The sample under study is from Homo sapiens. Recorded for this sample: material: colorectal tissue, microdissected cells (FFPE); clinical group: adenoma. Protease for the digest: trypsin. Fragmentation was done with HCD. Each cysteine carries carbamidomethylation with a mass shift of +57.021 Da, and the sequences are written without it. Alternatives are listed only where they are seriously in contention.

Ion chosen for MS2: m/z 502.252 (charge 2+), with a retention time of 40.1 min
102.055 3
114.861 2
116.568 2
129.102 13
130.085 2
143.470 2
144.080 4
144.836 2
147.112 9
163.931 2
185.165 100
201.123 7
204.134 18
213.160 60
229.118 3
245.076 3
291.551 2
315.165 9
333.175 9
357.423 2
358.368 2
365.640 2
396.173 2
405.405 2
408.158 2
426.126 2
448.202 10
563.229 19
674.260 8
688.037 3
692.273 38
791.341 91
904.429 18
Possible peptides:
1. VLVEDDEGK	near certain
Modifications: none | Chemical formula: C42H70N10O18 | Calculated mass: 1002.4870 Da | Cleavages seen: 8 of 8 | Protein: Unconventional myosin-VIIb (MYO7B, Q6PIF6) | Residues: 36-44 | Measured neutral mass: 1002.489 Da | Order taken from the database: none
Ions assigned:
185.17,a2
791.34,y7
213.16,b2
692.27,y6
563.23,y5
904.43,y8
204.13,y2
129.10,y1-H2O
448.20,y4
147.11,y1
315.17,y3-H2O
333.18,y3
674.26,y6-H2O
201.12,internal-VE-CO
102.06,E immonium
229.12,internal-VE
245.08,internal-ED
396.17,y7++
130.09,y1-NH3